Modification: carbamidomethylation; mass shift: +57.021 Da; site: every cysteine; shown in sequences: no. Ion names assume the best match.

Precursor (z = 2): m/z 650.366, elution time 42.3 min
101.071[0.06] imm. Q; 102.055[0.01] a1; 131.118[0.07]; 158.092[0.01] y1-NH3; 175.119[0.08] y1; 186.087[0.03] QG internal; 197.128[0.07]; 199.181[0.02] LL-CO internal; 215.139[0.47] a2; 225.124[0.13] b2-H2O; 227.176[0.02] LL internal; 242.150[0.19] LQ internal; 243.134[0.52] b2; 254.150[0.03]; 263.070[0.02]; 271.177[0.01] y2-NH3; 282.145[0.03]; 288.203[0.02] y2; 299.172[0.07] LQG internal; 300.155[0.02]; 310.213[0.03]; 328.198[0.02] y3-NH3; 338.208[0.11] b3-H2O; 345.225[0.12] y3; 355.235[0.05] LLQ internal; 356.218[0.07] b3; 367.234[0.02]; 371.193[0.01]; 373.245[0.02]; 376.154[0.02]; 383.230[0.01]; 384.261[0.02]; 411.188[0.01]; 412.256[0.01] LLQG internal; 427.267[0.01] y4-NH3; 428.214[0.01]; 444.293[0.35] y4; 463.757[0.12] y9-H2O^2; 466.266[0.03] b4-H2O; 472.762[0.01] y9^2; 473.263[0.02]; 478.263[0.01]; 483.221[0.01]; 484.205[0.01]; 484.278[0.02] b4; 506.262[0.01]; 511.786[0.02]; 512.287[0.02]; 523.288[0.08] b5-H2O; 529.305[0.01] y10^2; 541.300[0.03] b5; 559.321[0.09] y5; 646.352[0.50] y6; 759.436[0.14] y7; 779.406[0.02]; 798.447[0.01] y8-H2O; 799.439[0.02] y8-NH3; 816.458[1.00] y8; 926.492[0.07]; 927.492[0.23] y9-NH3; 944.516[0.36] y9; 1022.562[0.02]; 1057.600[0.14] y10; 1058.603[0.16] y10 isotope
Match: ELLQGISDVGIR, confident, 99%
Modified residues: none
Elemental formula: C56H98N16O19
Calculated mass: 1298.7194 Da
Matched intensity: 90%
Bond coverage: 10 of 11
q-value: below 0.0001
Stretches of unproven order: E1-L2

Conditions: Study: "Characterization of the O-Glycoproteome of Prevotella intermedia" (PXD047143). The origin of the sample is Prevotella intermedia ATCC 25611 = DSM 20706. Sample details: strain: ATCC 25611. Digested with trypsin. Instrument of acquisition: Orbitrap Fusion Lumos.